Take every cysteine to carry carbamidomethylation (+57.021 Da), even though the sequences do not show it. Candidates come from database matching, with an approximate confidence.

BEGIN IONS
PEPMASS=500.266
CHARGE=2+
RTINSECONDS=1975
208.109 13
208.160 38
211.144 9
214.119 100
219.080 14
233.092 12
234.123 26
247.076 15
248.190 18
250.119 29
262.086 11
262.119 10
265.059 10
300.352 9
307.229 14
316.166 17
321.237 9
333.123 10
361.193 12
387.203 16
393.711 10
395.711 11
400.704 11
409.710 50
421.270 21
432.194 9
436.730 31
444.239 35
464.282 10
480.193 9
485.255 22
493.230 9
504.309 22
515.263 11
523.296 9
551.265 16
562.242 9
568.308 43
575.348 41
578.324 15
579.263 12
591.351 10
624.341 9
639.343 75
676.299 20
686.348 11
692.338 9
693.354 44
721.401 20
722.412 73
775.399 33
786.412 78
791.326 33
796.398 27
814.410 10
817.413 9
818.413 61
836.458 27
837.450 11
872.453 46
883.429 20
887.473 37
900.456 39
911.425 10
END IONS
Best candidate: VNFAM[Oxidation]NVGK[Label:2H(4)] - 99%
Modified residues: oxidation on M5 and a SILAC label on K9 | Chemical formula: C43H66[2H]4N12O13S | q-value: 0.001 | Source protein: Pyruvate kinase PKM (PKM, P14618) | Location: 490-498 | Organism: Homo sapiens | Residues whose order the peaks leave open: G8-K9
Labelled peaks:
* 208.160 = y2
* 307.229 = y3
* 421.270 = y4
* 568.308 = y5
* 639.343 = y6
* 786.412 = y7
* 393.711 = y7(2+)
* 900.456 = y8
* 214.119 = b2
* 579.263 = b5
* 504.309 = y5-64
* 575.348 = y6-64
* 722.412 = y7-64
* 836.458 = y8-64
* 883.429 = y8-17
* 515.263 = b5-64
* 551.265 = a5
* 333.123 = internal AM[Oxidation]N
* 432.194 = internal AM[Oxidation]NV
* 480.193 = internal NFAM[Oxidation]

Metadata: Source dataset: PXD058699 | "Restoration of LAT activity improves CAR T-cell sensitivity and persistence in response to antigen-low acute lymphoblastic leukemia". The material is from Homo sapiens. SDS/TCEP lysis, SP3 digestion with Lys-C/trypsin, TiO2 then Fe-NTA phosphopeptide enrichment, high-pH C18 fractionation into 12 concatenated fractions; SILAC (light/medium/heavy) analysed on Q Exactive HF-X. Experimental condition: strain: Jurkat (CD22BBz CAR clone) co-incubated with NALM6; material: cells; time: 15 min co-incubation; extract: phosphopeptides (TiO2 and Fe-NTA enrichment); fraction: high pH fraction 6. Proteolytic enzyme: trypsin. Instrument: Q Exactive HF-X; fragmentation: HCD.